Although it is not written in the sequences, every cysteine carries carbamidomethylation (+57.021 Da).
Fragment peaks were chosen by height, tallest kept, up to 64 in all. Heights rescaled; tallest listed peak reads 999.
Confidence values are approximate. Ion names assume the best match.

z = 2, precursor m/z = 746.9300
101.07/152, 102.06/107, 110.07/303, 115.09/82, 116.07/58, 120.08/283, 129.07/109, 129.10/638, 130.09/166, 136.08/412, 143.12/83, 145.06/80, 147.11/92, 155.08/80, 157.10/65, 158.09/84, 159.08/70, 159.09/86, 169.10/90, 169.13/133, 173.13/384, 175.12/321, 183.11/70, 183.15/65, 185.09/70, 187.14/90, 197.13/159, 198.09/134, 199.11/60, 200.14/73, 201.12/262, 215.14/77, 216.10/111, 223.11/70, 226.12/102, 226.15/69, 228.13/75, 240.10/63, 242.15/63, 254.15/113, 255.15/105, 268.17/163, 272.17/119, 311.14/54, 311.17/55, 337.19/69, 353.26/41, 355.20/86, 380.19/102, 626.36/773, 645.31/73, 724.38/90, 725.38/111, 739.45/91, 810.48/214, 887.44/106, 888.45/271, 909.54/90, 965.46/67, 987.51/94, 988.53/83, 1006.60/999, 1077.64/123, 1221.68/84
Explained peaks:
m/z 175.12: y1
m/z 272.17: y2
m/z 626.36: y6
m/z 739.45: y7
m/z 810.48: y8
m/z 1006.60: y10
m/z 1077.64: y11
m/z 201.12: b2
m/z 1221.68: b14
m/z 158.09: y1-NH3
m/z 255.15: y2-NH3
m/z 183.11: b2-H2O
m/z 254.15: b3-H2O
m/z 311.17: b4-H2O
m/z 173.13: a2
m/z 101.07: int(AG-CO)
m/z 129.07: int(AG)
m/z 145.06: int(GS)
m/z 155.08: int(PG)
m/z 159.08: int(SA)
m/z 169.10: int(AP)
m/z 169.13: int(PV-CO)
m/z 197.13: int(PV)
m/z 198.09: int(AGS-H2O)
m/z 216.10: int(AGS)
m/z 242.15: int(LAG)
m/z 268.17: int(APV)
m/z 355.20: int(SAPV)
Best hit: SLAGSAPVAIPGSLPR
Estimated probability: 0.99
Formula: C66H113N19O20; Explained intensity: 54%; Backbone bonds with an ion: 8 of 15; Protein match: Putative E3 ubiquitin-protein ligase UNKL (UNKL, Q9H9P5); Residues: 453-468; Taxon: Homo sapiens; Measured neutral mass: 1491.845 Da; Order not fixed by the main ion series: S1-L2, A3-S5, P7-V8, P11-L14

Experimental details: The sample comes from Homo sapiens. Sample details: material: primary fibroblasts; treatment: untreated control; extract: nuclear protein fraction; method: LC-MS/MS Q Exactive, data-dependent, label-free. Proteolysis: trypsin. Fragmentation technique: HCD.